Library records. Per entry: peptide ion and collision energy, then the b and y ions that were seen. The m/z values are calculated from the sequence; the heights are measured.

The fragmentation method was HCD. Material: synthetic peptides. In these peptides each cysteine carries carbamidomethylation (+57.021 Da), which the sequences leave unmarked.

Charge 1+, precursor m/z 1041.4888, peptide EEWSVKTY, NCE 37
182.081(6) <y1>;259.092(100) <b2>;
283.129(16) <y2>;411.224(35) <y3>;
445.172(28) <b3>;532.204(39) <b4>;
860.415(8) <b7>

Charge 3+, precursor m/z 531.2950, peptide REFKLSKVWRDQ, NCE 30
147.076(85) <y1>;262.103(4) <y2>;
286.151(3) <b2>;337.703(18) <b5++>;
381.219(10) <b6++>;416.227(17) <y6++>;
418.204(8) <y3>;433.219(10) <b3>;
445.266(98) <b7++>;459.743(21) <y7++>;
494.801(64) <b8++>;516.285(23) <y8++>;
561.314(34) <b4>;604.284(92) <y4>;
674.398(20) <b5>;703.352(100) <y5>;
718.388(4) <y11++>;761.430(17) <b6>;
831.447(19) <y6>;889.525(5) <b7>;
918.479(22) <y7>;1031.563(4) <y8>

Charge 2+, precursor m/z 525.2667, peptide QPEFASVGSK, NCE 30
147.113(3) <y1>;226.119(3) <b2>;
234.145(1) <y2>;291.166(3) <y3>;
348.190(1) <y7++>;355.161(1) <b3>;
390.235(1) <y4>;412.711(1) <y8++>;
461.237(100) <y9++>;477.267(4) <y5>;
548.304(8) <y6>;695.372(23) <y7>;
824.415(10) <y8>;921.468(6) <y9>

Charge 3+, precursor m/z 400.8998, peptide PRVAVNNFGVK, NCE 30
127.584(1) <b2++>;147.113(30) <y1>;
177.118(7) <b3++>;212.637(18) <b4++>;
225.639(1) <y4++>;246.181(8) <y2>;
254.161(21) <b2>;262.171(2) <b5++>;
303.203(30) <y3>;319.193(5) <b6++>;
353.230(14) <b3>;376.214(2) <b7++>;
424.267(100) <b4>;450.271(18) <y4>;
523.335(27) <b5>;552.320(5) <y10++>;
564.314(16) <y5>;637.378(23) <b6>;
678.357(20) <y6>;751.421(13) <b7>;
777.425(1) <y7>

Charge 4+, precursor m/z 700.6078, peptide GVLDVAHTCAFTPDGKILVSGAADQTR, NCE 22
157.097(16) <b2>;260.130(1) <y4++>;
270.181(7) <b3>;276.167(1) <y2>;
295.648(2) <y5++>;331.167(3) <y6++>;
359.678(4) <y7++>;385.208(3) <b4>;
403.194(11) <y8++>;404.225(4) <y3>;
439.249(1) <y13+++>;452.728(2) <y9++>;
477.229(2) <b9++>;484.277(3) <b5>;
509.942(40) <y15+++>;512.748(7) <b10++>;
519.252(13) <y4>;543.625(9) <y16+++>;
555.314(1) <b6>;586.282(12) <b11++>;
590.289(16) <y5>;592.648(1) <y17+++>;
594.966(1) <b17+++>;632.661(1) <b18+++>;
636.806(32) <b12++>;658.370(5) <y13++>;
661.326(6) <y6>;665.684(2) <b19+++>;
685.332(1) <b13++>;692.373(3) <b7>;
694.694(2) <b20+++>;713.702(1) <b21+++>;
715.884(3) <y14++>;718.348(13) <y7>;
737.381(1) <b22+++>;749.039(2) <y21+++>;
764.410(100) <y15++>;772.718(8) <y22+++>;
793.420(2) <b8>;805.380(16) <y8>;
805.741(5) <y23+++>;814.934(20) <y16++>;
844.083(22) <y24+++>;875.771(4) <b26+++>;
881.778(49) <y25+++>;888.468(5) <y17++>;
891.946(4) <b17++>;904.448(4) <y9>;
923.987(1) <y18++>;948.488(6) <b18++>;
953.451(1) <b9>;998.022(5) <b19++>;
1017.532(2) <y10>;1024.488(7) <b10>;
1041.538(2) <b20++>;1054.526(1) <y20++>;
1070.049(2) <b21++>;1105.567(1) <b22++>;
1130.616(1) <y11>;1171.556(6) <b11>;
1272.604(6) <b12>

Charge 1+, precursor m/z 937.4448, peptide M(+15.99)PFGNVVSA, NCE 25
245.095(11) <b2>;276.155(3) <y3>;
392.164(25) <b3>;449.185(7) <b4>;
546.288(4) <y6>;563.228(28) <b5>;
662.297(100) <b6>;693.357(11) <y7>;
761.365(76) <b7>;790.409(8) <y8>;
848.397(20) <b8>

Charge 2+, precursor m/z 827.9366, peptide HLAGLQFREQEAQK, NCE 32
147.113(7) <y1>;251.150(100) <b2>;
275.171(4) <y2>;322.187(9) <b3>;
346.208(9) <y3>;379.209(9) <b4>;
492.293(8) <b5>;620.352(3) <b6>;
655.336(11) <b11++>;690.855(19) <b12++>;
702.865(16) <y12++>;754.884(35) <b13++>;
759.407(14) <y13++>;888.453(4) <y7>;
1035.522(8) <y8>;1163.580(14) <y9>;
1309.665(8) <b11>;1333.686(22) <y11>;
1380.702(8) <b12>;1404.723(65) <y12>;
1517.807(10) <y13>

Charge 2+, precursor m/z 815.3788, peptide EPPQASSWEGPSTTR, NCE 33
175.119(9) <y1>;227.103(11) <b2>;
276.167(10) <y2>;324.155(1) <b3>;
377.214(6) <y3>;452.214(3) <b4>;
464.246(3) <y4>;523.251(4) <b5>;
561.299(22) <y5>;610.283(1) <b6>;
618.321(100) <y6>;653.805(1) <y12++>;
697.315(1) <b7>;702.331(34) <y13++>;
747.363(49) <y7>;750.857(56) <y14++>;
883.394(2) <b8>;933.442(41) <y8>;
1012.437(1) <b9>;1020.474(57) <y9>;
1107.506(96) <y10>;1178.544(69) <y11>;
1306.602(13) <y12>;1403.655(56) <y13>

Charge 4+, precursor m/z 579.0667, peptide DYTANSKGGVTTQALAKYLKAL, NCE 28
132.102(10) <y1>;203.139(6) <y2>;
279.098(16) <b2>;331.234(2) <y3>;
380.145(6) <b3>;440.934(2) <y12+++>;
444.318(1) <y4>;460.302(1) <y8++>;
559.850(2) <y10++>;583.680(3) <y17+++>;
607.381(3) <y5>;610.374(2) <y11++>;
621.695(12) <y18+++>;645.374(36) <y19+++>;
660.898(7) <y12++>;679.056(100) <y20+++>;
735.476(3) <y6>;767.454(8) <y15++>;
806.513(3) <y7>;919.598(2) <y8>;
990.635(2) <y9>

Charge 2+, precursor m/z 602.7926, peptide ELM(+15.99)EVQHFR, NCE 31
175.119(22) <y1>;243.134(12) <b2>;
294.156(1) <y4++>;322.187(41) <y2>;
343.690(6) <y5++>;390.169(11) <b3>;
408.212(5) <y6++>;459.246(61) <y3>;
481.729(46) <y7++>;519.212(5) <b4>;
538.271(17) <y8++>;587.305(100) <y4>;
618.280(2) <b5>;686.373(53) <y5>;
746.339(1) <b6>;815.416(71) <y6>;
883.398(2) <b7>;962.451(27) <y7>;
1030.466(1) <b8>

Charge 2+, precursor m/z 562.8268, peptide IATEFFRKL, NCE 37
132.102(3) <y1>;185.128(40) <b2>;
260.197(9) <y2>;286.176(7) <b3>;
355.721(8) <y5++>;416.298(11) <y3>;
470.766(10) <y7++>;497.279(9) <b8++>;
506.285(6) <y8++>;563.366(36) <y4>;
710.435(89) <y5>;839.477(51) <y6>;
940.525(100) <y7>;993.552(12) <b8>;
1011.562(76) <y8>